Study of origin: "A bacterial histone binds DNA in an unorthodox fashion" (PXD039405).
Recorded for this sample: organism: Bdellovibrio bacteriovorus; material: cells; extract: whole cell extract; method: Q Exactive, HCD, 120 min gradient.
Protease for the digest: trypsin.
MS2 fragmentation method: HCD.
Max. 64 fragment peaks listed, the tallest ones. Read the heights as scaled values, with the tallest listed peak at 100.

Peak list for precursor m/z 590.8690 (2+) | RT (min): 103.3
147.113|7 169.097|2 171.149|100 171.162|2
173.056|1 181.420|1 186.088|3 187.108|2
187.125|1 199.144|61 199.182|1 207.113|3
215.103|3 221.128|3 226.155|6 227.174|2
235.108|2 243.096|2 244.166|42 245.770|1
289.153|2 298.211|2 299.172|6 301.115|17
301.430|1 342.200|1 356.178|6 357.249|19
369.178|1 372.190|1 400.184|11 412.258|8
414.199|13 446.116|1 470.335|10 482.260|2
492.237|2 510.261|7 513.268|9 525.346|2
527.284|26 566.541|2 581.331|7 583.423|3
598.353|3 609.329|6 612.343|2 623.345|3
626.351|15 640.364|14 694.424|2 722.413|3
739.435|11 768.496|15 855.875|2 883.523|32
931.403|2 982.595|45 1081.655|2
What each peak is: 171.149 a2+ | 199.144 b2+ | 982.595 y9+ | 244.166 y2+ | 883.523 y8+ | 357.249 y3+ | 301.115 internal DGQ | 768.496 y7+ | 414.199 internal DGQI | 400.184 internal VDGQ | 470.335 y4+ | 412.258 internal GQIL | 147.113 y1+ | 299.172 internal GQI | 226.155 y2-H2O+ | 215.103 internal VD | 186.088 internal GQ | 583.423 y5+ | 187.108 internal VD-CO | 1081.655 y10+ | 227.174 internal IL | 298.211 b3+ | 199.182 internal IL-CO | 173.056 internal DG
Proposed peptides:
- VVVDGQILLPK, probability 0.99
Calculated monoisotopic mass: 1179.7227 Da
Precursor error: +0.6 ppm
Bond coverage: 9 of 10
Neutral mass: 1179.723 Da
Order not shown by the fragments: G5-Q6